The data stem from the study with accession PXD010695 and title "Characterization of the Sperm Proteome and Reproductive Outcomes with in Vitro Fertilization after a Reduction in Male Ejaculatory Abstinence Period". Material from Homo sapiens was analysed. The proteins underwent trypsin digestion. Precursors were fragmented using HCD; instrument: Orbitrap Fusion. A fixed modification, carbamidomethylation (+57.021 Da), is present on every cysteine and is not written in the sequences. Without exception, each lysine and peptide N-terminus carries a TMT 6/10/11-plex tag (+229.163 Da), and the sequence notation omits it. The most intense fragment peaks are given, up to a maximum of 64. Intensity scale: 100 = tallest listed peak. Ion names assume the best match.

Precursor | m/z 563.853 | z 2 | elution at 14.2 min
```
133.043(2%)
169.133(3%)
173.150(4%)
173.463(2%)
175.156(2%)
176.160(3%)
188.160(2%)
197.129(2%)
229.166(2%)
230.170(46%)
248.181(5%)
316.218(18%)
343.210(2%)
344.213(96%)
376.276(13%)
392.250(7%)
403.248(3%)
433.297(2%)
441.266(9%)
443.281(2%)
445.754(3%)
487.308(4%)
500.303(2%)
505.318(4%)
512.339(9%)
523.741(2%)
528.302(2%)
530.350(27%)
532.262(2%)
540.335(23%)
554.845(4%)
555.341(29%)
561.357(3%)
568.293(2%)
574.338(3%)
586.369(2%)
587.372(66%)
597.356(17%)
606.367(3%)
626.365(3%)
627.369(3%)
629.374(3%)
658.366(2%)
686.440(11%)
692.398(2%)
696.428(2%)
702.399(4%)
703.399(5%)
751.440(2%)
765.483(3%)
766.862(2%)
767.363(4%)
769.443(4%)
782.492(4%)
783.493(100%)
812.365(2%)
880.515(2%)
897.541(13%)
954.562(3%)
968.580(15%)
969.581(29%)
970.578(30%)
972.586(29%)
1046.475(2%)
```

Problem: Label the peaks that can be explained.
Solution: internal PV-CO = 169.133 | internal PV = 197.129 | cleaved tag = 230.170 | a1 = 316.218 | b1 = 344.213 | y1 = 376.276 | y6++ = 392.250 | y2 = 433.297 | b2 = 441.266 | a3 = 512.339 | y3 = 530.350 | b3 = 540.335 | p-H2O++ = 554.845 | p-NH3++ = 555.341 | y4 = 587.372 | b4 = 597.356 | y5 = 686.440 | y6 = 783.493

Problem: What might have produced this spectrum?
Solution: NPVGPGK
ID confidence: 99%

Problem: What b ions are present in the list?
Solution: b1, b2, b3 and b4.

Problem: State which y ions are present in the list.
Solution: y1, y2, y3, y4, y5 and y6.

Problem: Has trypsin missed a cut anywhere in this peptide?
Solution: Zero.

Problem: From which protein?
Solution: Radial spoke head 1 homolog (RSPH1, Q8WYR4), residues 167 to 173.